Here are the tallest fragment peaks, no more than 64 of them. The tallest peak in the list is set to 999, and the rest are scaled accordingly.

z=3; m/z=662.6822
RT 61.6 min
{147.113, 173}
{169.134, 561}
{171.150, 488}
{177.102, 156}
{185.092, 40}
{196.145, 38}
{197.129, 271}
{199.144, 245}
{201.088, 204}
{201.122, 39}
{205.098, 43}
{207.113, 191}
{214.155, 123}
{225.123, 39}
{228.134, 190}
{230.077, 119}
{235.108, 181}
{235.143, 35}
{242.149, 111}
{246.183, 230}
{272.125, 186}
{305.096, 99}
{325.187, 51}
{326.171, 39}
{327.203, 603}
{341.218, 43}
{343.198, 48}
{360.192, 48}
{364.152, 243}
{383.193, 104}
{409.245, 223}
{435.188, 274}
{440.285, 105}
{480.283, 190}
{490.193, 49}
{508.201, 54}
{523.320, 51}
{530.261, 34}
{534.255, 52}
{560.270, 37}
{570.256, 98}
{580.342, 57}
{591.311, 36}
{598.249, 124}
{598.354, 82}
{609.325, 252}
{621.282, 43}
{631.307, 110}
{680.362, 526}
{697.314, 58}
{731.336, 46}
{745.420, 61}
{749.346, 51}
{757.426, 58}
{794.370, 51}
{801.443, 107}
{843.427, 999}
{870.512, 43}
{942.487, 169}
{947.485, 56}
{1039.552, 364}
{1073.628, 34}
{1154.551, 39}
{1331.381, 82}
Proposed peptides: {"VVQLTGFSDPVYAEAYVK": "99%"}
Elemental formula: C93H140N20O28
Theoretical neutral mass: 1985.0146 Da
Error: +5.1 ppm
Explained intensity: 83%
Bond coverage: 14 of 17
Protein: Coatomer subunit beta (SMACR_07343, A0A8S8ZH61)
Location: 724-741
Taxon: Sordaria macrospora
Precursor neutral mass: 1985.025 Da
Order not fixed by the main ion series: T5-G6, S8-D9
Fragment matches: 843.427 y7; 327.203 b3; 169.134 internal PV-CO; 680.362 y6; 171.150 a2; 1039.552 y9; 435.188 internal YAEA; 197.129 internal PV; 609.325 y5; 199.144 b2; 364.152 internal YAE; 246.183 y2; 409.245 y3; 201.088 internal AE; 207.113 internal FS-CO; 228.134 internal VQ; 480.283 y4; 272.125 internal AEA; 235.108 internal FS; 147.113 y1; 942.487 y8; 177.102 internal GF-CO; 214.155 internal QL-CO; 242.149 internal QL; 631.307 internal PVYAEA; 440.285 b4; 598.354 b6; 745.420 b7; 580.342 b6-H2O; 947.485 b9; 523.320 b5-H2O; 325.187 internal QLT-H2O; 343.198 internal QLT; 360.192 internal PVY; 205.098 internal GF; 341.218 internal VQL; 560.270 internal PVYAE; 591.311 y5-H2O

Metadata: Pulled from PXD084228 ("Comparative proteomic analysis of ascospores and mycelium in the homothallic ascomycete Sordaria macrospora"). Derived from Sordaria macrospora. Mycelium (liquid SWG, 4 days) or ascospores (solid SWG, 9-12 days) ground in liquid nitrogen, lysed; 12% SDS-PAGE lanes cut into 6 slices, in-gel digestion, C18 STAGE tips; nanoLC C18 on Q Exactive HF, data-dependent top-10 HCD. Sample conditions: genotype: wild type; medium: SWG medium. Proteolysis: trypsin. The peptide ions were fragmented by HCD; the mass spectrometer was Q Exactive HF.